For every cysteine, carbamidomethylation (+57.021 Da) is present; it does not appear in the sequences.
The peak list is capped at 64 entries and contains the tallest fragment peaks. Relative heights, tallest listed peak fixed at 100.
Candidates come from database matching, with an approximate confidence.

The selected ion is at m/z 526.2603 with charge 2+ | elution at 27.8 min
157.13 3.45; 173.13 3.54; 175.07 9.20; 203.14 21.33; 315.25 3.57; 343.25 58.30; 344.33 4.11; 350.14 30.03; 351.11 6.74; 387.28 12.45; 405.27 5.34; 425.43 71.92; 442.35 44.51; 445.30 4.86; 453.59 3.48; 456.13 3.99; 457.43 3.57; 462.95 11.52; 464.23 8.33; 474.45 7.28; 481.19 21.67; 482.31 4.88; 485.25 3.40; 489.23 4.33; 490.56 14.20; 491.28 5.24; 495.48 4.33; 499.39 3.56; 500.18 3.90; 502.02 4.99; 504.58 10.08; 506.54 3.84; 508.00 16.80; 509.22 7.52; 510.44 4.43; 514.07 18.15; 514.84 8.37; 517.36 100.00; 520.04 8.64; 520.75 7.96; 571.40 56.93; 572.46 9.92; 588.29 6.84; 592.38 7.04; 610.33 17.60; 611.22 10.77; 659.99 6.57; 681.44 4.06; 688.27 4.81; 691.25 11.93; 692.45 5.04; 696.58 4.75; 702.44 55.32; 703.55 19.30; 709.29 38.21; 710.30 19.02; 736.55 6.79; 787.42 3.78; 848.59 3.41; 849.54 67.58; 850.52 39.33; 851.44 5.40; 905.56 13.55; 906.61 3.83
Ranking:
1) SDFMEVPVK | very strong
Elemental formula: C47H74N10O15S | Precursor error: +0.4 ppm | Cleavages seen: 6 of 8
Marked peaks: 343.25 -> y3, 442.35 -> y4, 571.40 -> y5, 702.44 -> y6, 849.54 -> y7, 425.43 -> y7(2+), 203.14 -> b2, 350.14 -> b3, 481.19 -> b4, 610.33 -> b5, 709.29 -> b6, 905.56 -> b8, 691.25 -> b6-H2O, 175.07 -> a2, 517.36 -> p-H2O(2+), 351.11 -> b3 M+1, 482.31 -> b4 M+1, 572.46 -> y5 M+1, 692.45 -> b6-H2O M+1, 703.55 -> y6 M+1, 710.30 -> b6 M+1, 850.52 -> y7 M+1, 906.61 -> b8 M+1

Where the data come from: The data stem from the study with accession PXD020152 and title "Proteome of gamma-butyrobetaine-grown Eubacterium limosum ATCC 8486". Sample origin: Eubacterium limosum. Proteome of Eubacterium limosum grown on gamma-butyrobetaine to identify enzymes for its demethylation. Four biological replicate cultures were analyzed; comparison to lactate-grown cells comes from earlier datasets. Recorded for this sample: strain: ATCC 8486; genome: CP019962.1; material: cells; treatment: gamma-butyrobetaine as growth substrate; dose: 50 mM; medium: defined anaerobic low salt medium. Digested with trypsin. The data come from Orbitrap Fusion. Fragment tolerance: 0.5 m/z.